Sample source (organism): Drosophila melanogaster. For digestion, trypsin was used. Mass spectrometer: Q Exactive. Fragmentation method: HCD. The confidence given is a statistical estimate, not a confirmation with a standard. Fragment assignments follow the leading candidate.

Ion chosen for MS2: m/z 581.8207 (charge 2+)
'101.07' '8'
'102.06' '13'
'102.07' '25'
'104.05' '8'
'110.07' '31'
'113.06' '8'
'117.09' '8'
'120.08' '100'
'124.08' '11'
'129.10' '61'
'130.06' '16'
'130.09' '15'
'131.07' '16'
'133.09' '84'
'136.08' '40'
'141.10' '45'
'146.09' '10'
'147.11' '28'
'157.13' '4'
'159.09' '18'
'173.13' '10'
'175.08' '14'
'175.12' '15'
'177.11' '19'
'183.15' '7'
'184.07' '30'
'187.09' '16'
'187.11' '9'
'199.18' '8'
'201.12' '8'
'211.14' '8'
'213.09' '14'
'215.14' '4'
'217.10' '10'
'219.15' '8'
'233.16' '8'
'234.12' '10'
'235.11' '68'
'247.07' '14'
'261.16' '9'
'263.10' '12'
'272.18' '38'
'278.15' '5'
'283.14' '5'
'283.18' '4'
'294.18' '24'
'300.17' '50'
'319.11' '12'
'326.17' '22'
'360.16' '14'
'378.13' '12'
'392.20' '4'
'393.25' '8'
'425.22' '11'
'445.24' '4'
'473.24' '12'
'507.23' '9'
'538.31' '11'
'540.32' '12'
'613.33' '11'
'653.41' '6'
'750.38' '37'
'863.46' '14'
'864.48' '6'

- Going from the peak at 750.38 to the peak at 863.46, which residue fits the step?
  A difference of 113.08 is observed; it matches leucine or isoleucine (L/I), residue mass 113.08.

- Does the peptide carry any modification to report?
  None to report.

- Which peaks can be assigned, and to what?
  y1 = 147.11; y2 = 278.15; y3 = 425.22; y4 = 538.31; y6 = 750.38; y7 = 863.46; b2 = 300.17; y1-H2O = 129.10; y1-NH3 = 130.09; a2 = 272.18; internal-IPD = 326.17; internal-LFM = 392.20; internal-PDLF = 473.24; internal-DLFM = 507.23; imm. M = 104.05; imm. F = 120.08; imm. W = 159.09

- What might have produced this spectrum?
  LWIPDLFMK (99%)

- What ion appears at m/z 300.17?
  Identity of m/z 300.17: b2 - the first 2 residues (LW), charge 1+.